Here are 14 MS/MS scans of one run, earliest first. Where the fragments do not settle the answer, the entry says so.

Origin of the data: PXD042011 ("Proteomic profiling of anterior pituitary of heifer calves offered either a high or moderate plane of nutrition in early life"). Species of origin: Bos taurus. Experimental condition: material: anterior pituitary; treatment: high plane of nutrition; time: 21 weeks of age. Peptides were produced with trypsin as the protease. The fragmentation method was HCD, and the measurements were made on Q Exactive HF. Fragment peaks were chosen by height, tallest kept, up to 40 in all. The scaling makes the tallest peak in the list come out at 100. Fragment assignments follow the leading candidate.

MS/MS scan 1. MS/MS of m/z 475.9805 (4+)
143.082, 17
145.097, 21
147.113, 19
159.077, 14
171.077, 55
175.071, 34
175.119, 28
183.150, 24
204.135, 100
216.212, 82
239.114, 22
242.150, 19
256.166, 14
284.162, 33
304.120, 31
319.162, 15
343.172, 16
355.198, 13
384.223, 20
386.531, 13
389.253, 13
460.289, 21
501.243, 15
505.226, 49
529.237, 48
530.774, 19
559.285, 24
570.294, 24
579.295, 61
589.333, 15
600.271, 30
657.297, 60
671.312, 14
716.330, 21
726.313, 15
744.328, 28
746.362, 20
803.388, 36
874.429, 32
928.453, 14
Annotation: y1 +K (147.113), y2 +G (204.135), y3 +D (319.162), y5 +GE (505.226), y7 +P[+15.9949]K (746.362), y8 +G (803.388), y9 +A (874.429), y12++ +P[+15.9949]GI (579.295), y12+++ (386.531), y16+++ (501.243), b3 +GER (343.172), b5 +GE (529.237), b6 +A (600.271), b7 +G (657.297), b8 +S (744.328), y12-H2O++ (570.294), b8-H2O (726.313), a2 (159.077), a8 (716.330), int. P[+15.9949]G-CO (143.082), int. P[+15.9949]G (171.077), int. P[+15.9949]K (242.150), int. P[+15.9949]GI (284.162), int. P[+15.9949]GIA (355.198)
Sequence: GERGEAGSP[+15.9949]GIAGP[+15.9949]KGEDGK
Estimated confidence: leaning
Neutral mass: 1899.893 Da

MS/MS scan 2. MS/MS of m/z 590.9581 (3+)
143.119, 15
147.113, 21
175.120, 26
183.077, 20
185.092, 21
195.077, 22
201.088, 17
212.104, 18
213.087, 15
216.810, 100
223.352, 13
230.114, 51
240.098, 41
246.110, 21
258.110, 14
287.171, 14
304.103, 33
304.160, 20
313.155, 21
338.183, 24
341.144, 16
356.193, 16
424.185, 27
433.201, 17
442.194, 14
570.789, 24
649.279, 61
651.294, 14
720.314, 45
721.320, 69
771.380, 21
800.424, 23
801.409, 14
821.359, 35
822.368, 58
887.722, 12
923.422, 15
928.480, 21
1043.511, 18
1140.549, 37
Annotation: y1 +K (147.113), y8 (800.424), y10 +GA (928.480), y11 +N[+0.9840] (1043.511), y12++ +P (570.789), y17++ (771.380), b2 +TQ (230.114), b2-H2O (212.104), b2-NH3 (213.087), int. AGE-H2O (240.098), int. AGE (258.110), int. PN[+0.9840]GA (341.144)
Sequence: TQGSGLSPN[+0.9840]GAGEGQGPKK
Estimated confidence: fairly confident
Formula: C72H119N23O29 | Calculated monoisotopic mass: 1769.8544 Da | Intensity explained: 26% | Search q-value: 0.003 | Neutral mass: 1769.852 Da

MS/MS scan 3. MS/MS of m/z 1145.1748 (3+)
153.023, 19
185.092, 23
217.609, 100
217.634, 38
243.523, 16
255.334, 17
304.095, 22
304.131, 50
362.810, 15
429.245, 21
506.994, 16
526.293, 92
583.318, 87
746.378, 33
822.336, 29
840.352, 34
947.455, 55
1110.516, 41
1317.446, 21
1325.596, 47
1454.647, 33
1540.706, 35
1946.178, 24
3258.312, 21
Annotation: y4 (429.245), y5 +P (526.293), y6 +G (583.318), y7 +Y (746.378), y9 +SN (947.455), y10 +Y (1110.516), y12 +SQ (1325.596), y14 +SQ (1540.706), b2 +PS (185.092), b8 (840.352), b8-H2O (822.336)
Sequence: PSYGSGYQPHQGQQQSYSQSQYSNYGPPQGK
Estimated confidence: fairly confident
Formula: C149H209N43O52 | Calculated monoisotopic mass: 3432.5032 Da | Intensity explained: 56% | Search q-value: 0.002 | Neutral mass: 3432.503 Da

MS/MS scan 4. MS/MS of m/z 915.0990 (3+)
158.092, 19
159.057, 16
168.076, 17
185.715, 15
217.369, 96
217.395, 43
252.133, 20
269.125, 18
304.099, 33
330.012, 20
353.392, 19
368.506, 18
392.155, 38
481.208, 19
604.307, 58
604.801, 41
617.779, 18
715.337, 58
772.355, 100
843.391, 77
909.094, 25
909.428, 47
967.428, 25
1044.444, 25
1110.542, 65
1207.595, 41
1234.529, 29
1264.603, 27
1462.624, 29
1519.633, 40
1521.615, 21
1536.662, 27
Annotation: y7 (715.337), y8 +G (772.355), y9 +A (843.391), y12 +PGL (1110.542), y13 +P (1207.595), y13++ (604.307), y14 +G (1264.603), b17 (1536.662), b2-H2O (168.076), b6-NH3 (481.208), b11-NH3 (967.428), b14-NH3 (1234.529), b14-NH3++ (617.779), b16-NH3 (1462.624), b17-NH3 (1519.633), a2 (158.092), precursor-H2O+++ (909.094), precursor-NH3+++ (909.428), int. GPP (252.133)
Sequence: QGPSGASGERGPP[+15.9949]GPMGPPGLAGPP[+15.9949]GESGR
Estimated confidence: doubtful
Neutral mass: 2742.275 Da

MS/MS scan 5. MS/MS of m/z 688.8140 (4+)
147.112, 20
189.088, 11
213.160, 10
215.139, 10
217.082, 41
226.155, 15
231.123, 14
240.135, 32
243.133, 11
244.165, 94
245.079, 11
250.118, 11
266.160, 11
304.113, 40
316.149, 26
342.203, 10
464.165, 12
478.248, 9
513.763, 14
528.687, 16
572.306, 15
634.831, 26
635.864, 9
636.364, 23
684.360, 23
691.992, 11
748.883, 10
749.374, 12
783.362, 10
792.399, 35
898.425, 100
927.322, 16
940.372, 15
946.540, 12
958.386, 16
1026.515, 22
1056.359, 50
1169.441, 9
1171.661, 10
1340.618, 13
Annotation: y1 +K (147.112), y2 +P (244.165), y5 +QAE (572.306), y8 +PND (898.425), y9 +K (1026.515), y9++ (513.763), y11++ +LE (634.831), y12++ +V (684.360), y13++ +E (748.883), y14++ +S (792.399), b2 +KH (266.160), b3++ +S[+79.9663] (217.082), b7 (927.322), b7++ (464.165), b8 +E (1056.359), b8++ (528.687), b9 +L (1169.441), y2-H2O (226.155), y7-H2O (783.362), b8-H3PO4 (958.386), int. VL (213.160), int. EL-CO (215.139), int. EL (243.133), int. SEV (316.149), int. EVL (342.203)
Sequence: KHS[+79.9663]SYEDELSEVLEKPNDQAEPK
Estimated confidence: tentative
Runners-up: KHSS[+79.9663]YEDELSEVLEKPNDQAEPK - tentative; KHSSY[+79.9663]EDELSEVLEKPNDQAEPK - doubtful
The fragments leave the site open.
Neutral mass: 2751.227 Da

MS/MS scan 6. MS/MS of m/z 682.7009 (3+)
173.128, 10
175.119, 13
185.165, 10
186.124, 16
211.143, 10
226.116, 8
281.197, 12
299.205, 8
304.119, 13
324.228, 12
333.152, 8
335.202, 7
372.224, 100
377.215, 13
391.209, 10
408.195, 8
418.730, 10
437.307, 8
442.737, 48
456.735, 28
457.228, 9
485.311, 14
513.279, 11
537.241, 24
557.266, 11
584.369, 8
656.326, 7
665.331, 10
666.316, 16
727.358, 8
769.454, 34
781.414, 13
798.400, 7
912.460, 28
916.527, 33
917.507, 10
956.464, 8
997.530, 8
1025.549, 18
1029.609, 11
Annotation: no ion series assigned
Sequence: no reliable match
Neutral mass: 2045.081 Da

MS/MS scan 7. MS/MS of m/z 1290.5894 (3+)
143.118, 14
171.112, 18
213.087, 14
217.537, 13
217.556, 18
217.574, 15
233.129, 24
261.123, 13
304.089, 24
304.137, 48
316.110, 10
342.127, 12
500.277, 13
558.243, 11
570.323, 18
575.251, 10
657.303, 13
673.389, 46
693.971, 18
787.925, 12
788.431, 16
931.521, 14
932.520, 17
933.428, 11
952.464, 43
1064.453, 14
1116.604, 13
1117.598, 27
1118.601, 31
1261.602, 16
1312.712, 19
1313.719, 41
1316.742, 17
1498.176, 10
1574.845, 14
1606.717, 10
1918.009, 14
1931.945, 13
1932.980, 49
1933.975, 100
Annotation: y8 (933.428), y9 +M (1064.453), y27++ (1498.176), b2 +VA (171.112), b6 (657.303), a2 (143.118)
Sequence: VAEDLESEGLMAEEVQAVQQQEVYGAMPRDESDSK via the M+2 peak
Estimated confidence: tentative
Neutral mass: 3868.746 Da (M+2 peak)

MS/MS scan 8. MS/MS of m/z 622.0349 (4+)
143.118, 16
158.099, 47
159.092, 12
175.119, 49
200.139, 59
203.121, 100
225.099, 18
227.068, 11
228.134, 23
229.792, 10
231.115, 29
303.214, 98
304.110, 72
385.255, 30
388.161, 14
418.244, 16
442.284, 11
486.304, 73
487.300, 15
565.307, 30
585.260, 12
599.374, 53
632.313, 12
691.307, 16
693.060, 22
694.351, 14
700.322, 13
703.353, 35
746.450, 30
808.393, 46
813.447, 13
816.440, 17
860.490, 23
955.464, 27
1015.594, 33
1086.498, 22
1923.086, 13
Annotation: y1 +R (175.119), y2 +K (303.214), y3 +D (418.244), y4 +F (565.307), y5 +E (694.351), y6 +N (808.393), y7 +F (955.464), y8 +M (1086.498), b2 +MV (231.115), b12++ (700.322), b12-H2O++ (691.307), a2 (203.121), int. SH (225.099), int. SHY (388.161)
Sequence: MVSHYIHDLSSEMFNEFDKR
Estimated confidence: fairly confident
Formula: C109H161N29O34S2 | Calculated monoisotopic mass: 2484.1202 Da | Intensity explained: 43% | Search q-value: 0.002 | Neutral mass: 2484.110 Da

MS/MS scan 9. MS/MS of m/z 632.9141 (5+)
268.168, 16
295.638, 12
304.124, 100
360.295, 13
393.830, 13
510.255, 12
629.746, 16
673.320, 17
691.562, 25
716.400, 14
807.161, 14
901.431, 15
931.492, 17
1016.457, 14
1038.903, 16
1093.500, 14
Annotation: y4 (510.255), y7 +DIY (901.431), y8 +D (1016.457), b6 (673.320)
Sequence: MHAAYVRPGGVHQDLPLGLMDDIYEFSK via the M+1 peak
Estimated confidence: tentative
Neutral mass: 3159.534 Da (M+1 peak)

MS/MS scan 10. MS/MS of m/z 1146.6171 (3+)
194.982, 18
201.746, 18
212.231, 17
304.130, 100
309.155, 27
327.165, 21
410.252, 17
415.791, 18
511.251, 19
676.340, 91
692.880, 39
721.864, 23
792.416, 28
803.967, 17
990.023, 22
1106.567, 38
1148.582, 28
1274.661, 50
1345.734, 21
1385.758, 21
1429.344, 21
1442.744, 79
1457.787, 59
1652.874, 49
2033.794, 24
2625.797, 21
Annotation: y5 (676.340), y9 (1106.567), y11 +PA (1274.661), y13 +PA (1442.744), y13++ (721.864), y15 +PL (1652.874), y19++ (990.023), b6 (511.251), b9 +PAI (792.416), b13 (1148.582), b16 +PVL (1457.787), int. ASPA (327.165)
Sequence: GPPTASPAISPATPVLPGATPLPAPAPYAVPEFQR via the M+2 peak
Estimated confidence: fairly confident
Formula: C160H247N39O45 | Calculated monoisotopic mass: 3434.8238 Da | Intensity explained: 57% | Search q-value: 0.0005 | Neutral mass: 3436.829 Da (M+2 peak)

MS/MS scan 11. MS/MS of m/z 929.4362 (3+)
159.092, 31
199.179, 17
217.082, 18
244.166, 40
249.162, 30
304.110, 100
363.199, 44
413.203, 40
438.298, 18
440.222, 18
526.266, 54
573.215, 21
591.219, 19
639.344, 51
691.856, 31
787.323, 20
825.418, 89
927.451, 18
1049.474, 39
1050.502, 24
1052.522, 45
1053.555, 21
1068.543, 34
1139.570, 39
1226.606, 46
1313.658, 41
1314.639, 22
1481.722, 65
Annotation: y3 +TSR (363.199), y4 +Y (526.266), y5 +L (639.344), y6 +W (825.418), y9 +SNL (1139.570), y10 +S (1226.606), y11 +S (1313.658), y13 +PA (1481.722), b7 (591.219), b7-H2O (573.215), imm(W) (159.092)
Sequence: GSSGAC[+57.0215]APVGWLC[+57.0215]PASSSNLWLYTSR via the M+2 peak
Estimated confidence: fairly confident
Formula: C121H182N34O38S2 | Calculated monoisotopic mass: 2783.2796 Da | Intensity explained: 48% | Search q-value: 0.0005 | Neutral mass: 2785.287 Da (M+2 peak)

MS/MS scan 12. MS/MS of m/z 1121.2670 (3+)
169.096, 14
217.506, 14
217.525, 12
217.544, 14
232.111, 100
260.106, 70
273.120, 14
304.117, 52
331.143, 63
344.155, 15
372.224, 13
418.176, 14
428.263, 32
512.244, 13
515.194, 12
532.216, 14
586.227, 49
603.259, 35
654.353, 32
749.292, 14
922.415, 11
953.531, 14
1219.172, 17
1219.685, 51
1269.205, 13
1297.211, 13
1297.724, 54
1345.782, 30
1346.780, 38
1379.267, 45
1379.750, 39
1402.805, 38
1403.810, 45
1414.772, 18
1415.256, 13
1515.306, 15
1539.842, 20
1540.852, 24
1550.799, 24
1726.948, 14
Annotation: y4 (428.263), y6 +PE (654.353), y9 +SVL (953.531), y13 (1345.782), y14 +G (1402.805), y15 +H (1539.842), y24++ (1219.685), y25++ +V (1269.205), y26++ +G (1297.724), y27++ +Y (1379.267), y28++ +A (1414.772), y30++ +SN (1515.306), y31++ +A (1550.799), b2 +C[+57.0215]V (260.106), b3 +A (331.143), b4 +S (418.176), b5 +N (532.216), b6 +A (603.259), b9 +YGV (922.415), b5-NH3 (515.194), b6-NH3 (586.227), b7-NH3 (749.292), a2 (232.111), int. ASN (273.120), int. ASNA (344.155), y13 13C (1346.780), y14 13C (1403.810), y15 13C (1540.852)
Sequence: C[+57.0215]VASNAYGVAQSVVN[+0.9840]LSVHGPPVVSVLPEGPVR via the M+2 peak
Estimated confidence: leaning
Runners-up: C[+57.0215]VASNAYGVAQ[+0.9840]SVVNLSVHGPPVVSVLPEGPVR via the M+2 peak - doubtful
Neutral mass: 3360.779 Da (M+2 peak)

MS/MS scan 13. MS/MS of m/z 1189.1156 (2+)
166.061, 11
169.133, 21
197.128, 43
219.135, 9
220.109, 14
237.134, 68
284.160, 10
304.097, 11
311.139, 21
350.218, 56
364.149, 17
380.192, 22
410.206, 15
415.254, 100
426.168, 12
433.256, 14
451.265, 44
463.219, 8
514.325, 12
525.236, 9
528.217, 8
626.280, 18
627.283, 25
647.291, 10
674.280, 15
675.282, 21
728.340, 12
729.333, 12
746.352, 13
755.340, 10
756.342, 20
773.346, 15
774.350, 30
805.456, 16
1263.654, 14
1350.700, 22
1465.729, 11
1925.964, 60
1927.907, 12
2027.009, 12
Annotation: y6 (805.456), y11 (1350.700), y12 +D (1465.729), y16 (1925.964), y17 +T (2027.009), b2 +VH (237.134), b3 +L (350.218), b4 +T (451.265), b4-H2O (433.256), int. SPV (284.160), int. TPYT (463.219)
Sequence: VHLTPYTVDSPVFDFLELQR via the M+1 peak
Estimated confidence: fairly confident
Formula: C111H166N26O32 | Calculated monoisotopic mass: 2375.2161 Da | Intensity explained: 37% | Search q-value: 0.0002 | Neutral mass: 2376.217 Da (M+1 peak)

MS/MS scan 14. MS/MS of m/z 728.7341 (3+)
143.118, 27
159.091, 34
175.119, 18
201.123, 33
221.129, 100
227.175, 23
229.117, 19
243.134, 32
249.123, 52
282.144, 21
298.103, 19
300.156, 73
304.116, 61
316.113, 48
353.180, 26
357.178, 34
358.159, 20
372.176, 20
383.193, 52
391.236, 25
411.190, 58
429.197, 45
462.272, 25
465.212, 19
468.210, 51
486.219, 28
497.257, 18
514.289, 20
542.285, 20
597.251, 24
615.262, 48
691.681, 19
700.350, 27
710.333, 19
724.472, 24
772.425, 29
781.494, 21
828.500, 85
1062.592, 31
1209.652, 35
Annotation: y1 +R (175.119), y6 (772.425), b6 (724.472), b7 +G (781.494), imm(W) (159.091)
Sequence: RLVELLGWTDDIQDLIQR via the M+1 peak
Estimated confidence: tentative
Neutral mass: 2183.180 Da (M+1 peak)